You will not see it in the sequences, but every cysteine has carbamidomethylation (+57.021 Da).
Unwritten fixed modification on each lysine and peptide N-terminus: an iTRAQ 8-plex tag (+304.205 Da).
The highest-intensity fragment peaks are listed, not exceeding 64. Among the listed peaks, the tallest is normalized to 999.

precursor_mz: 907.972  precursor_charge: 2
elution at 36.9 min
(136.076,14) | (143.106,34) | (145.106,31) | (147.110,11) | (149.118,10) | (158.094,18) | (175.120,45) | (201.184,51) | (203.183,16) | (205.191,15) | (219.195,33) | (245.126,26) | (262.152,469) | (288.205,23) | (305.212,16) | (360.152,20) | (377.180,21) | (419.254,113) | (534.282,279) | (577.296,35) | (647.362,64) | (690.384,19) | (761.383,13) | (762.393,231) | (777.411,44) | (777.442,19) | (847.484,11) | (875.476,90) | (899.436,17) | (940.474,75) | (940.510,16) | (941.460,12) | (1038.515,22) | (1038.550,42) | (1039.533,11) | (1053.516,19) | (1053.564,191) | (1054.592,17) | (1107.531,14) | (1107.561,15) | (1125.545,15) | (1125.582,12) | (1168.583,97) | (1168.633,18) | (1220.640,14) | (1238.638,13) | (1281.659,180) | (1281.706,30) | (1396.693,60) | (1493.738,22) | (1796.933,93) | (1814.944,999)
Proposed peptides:
* NDIDIYSLTVDSR [0.99]
Modified residues: only the fixed ones | Elemental formula: C71[13C]7H127N20[15N]O28 | Calculated mass: 1813.9365 Da | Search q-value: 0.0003 | Protein match: Inter-alpha-trypsin inhibitor heavy chain 4 (ITIH4, A0ABI7XZM6) | Location: 86-98 | Protein's organism: Felis catus | Precursor neutral mass: 1813.929 Da
Marked peaks: 175.12 y1 | 262.15 y2 | 377.18 y3 | 577.30 y5 | 690.38 y6 | 777.41 y7 | 940.47 y8 | 1053.56 y9 | 1168.58 y10 | 1281.66 y11 | 1396.69 y12 | 419.25 b1 | 534.28 b2 | 647.36 b3 | 762.39 b4 | 875.48 b5 | 1038.55 b6 | 1125.58 b7 | 1238.64 b8 | 158.09 y1-NH3 | 245.13 y2-NH3 | 360.15 y3-NH3 | 1107.56 b7-H2O | 1220.64 b8-H2O | 847.48 a5 | 1814.94 precursor | 136.08 immonium Y | 305.21 cleaved tag

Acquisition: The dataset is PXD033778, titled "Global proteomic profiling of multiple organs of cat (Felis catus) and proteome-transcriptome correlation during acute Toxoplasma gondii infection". Source species: Felis catus. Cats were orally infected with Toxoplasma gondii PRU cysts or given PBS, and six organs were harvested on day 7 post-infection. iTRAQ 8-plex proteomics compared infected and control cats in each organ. Experimental condition: time: 7 days post-infection. Proteolysis was carried out with trypsin. Spectra were acquired on TripleTOF 5600.